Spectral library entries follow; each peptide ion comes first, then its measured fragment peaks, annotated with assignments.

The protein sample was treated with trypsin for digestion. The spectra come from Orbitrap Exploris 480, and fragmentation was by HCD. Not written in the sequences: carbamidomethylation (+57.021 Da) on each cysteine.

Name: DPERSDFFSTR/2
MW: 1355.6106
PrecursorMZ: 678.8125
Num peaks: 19
120.080 18 Imm-F
129.102 15
175.118 42 y1
508.250 44 y8++
577.762 10
585.261 36 b5
612.293 24 y10-H2O++
612.786 53 y10-NH3++
621.297 999 y10++
657.335 57 y5
669.806 23 parent-H2O++
670.300 40 parent-NH3++
700.287 20 b6
829.096 11
829.427 13
847.353 11 b7
859.392 31 y7
998.465 11 y8-NH3
1127.511 11 y9-NH3
Match probability: 0.99

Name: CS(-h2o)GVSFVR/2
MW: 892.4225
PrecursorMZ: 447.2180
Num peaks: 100
110.071 85
111.055 23
112.087 37 Imm-R-NH3
115.021 28
115.032 180
115.087 37
116.016 81
116.070 21
120.081 173 Imm-F
129.102 141
130.086 22
133.043 323 a1
136.075 46
139.050 80
142.032 28
142.097 32
143.118 28
144.011 44
147.112 36
157.061 23
158.092 84 y1-NH3
160.042 34
161.038 80
166.062 29
168.012 21
168.077 23
175.119 455 y1
178.053 339
180.049 100
181.086 45
185.038 58
187.108 33 int VS
196.071 81
197.056 33
202.064 577 a2
202.076 29
203.048 35
207.113 37 int SF-CO
210.026 21
212.049 27 b2-H2O
213.032 40
219.149 33
220.075 19
226.119 55 int S(-h2o)GV
230.060 213 b2
231.043 36
234.025 20
235.107 59 int SF
243.044 42
244.129 20 int GVS
244.165 29
257.161 107 y2-NH3
267.145 72
269.070 46 b3-H2O
270.054 35
274.187 141 y2
287.080 141 b3
288.064 26
288.203 25
295.140 25
313.151 23 int S(-h2o)GVS
314.116 25
334.176 25 int VSF
335.150 34
341.124 22
342.110 20
358.154 83 a4
359.138 26
366.195 31
386.150 63 b4
390.178 129
393.203 24
401.713 21
404.229 41 y3-NH3
421.255 226 y3
438.213 204 parent-H2O++
438.247 22
455.170 46 b5-H2O
473.182 34 b5
490.275 43 y4-H2O
491.262 27 y4-NH3
508.287 999 y4
520.287 25
589.346 24 y5-H2O
602.240 33 b6-H2O
607.357 233 y5
620.252 68 b6
624.353 18
629.340 28
646.369 45 y6-H2O
647.354 26 y6-NH3
664.377 690 y6
682.297 49
731.383 95
733.399 226 y7
743.384 82
751.410 191
761.395 161
779.351 148
792.397 25
Match probability: 0.90